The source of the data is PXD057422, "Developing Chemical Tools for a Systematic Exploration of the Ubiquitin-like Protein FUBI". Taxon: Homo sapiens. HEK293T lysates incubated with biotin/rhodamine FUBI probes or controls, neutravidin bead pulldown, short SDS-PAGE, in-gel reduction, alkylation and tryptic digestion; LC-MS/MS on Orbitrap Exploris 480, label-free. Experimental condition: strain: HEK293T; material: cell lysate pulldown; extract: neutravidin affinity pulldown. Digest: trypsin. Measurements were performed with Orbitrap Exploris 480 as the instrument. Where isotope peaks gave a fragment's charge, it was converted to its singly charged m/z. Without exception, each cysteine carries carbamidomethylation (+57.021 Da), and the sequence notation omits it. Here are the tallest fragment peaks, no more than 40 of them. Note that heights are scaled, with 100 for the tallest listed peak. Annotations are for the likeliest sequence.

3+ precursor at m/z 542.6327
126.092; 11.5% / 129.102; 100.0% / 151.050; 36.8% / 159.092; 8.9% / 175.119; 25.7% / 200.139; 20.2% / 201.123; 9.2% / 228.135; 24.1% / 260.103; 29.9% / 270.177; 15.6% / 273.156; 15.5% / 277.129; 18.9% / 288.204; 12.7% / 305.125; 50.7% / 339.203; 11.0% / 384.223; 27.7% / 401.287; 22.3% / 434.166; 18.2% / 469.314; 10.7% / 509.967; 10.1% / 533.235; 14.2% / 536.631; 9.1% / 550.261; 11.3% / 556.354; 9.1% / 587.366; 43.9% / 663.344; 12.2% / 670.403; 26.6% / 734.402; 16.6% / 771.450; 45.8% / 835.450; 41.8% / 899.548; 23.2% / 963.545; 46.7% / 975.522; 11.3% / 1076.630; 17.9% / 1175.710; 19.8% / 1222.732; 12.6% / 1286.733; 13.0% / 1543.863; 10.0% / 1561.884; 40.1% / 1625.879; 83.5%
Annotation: 1625.88 = parent, 963.55 = y7, 771.45 = y6-CH4SO, 587.37 = y4, 835.45 = y6, 670.40 = y5-CH4SO, 175.12 = y1, 899.55 = y7-CH4SO, 401.29 = y3, 434.17 = b4-NH3, 1076.63 = y8, 734.40 = y5, 533.24 = b5-NH3, 288.20 = y2, 663.34 = b6, 550.26 = b5, 975.52 = b9-CH4SO, 536.63 = parent-H2O³⁺, 159.09 = imm(W)
Proposed peptide: NGKEVLKTM(+15.99)WLLR and a sodium ion in place of a proton (+21.982 Da), position not fixed by the fragments
Estimated confidence: highly likely, 90%
Could also be: none
Species: Gallus gallus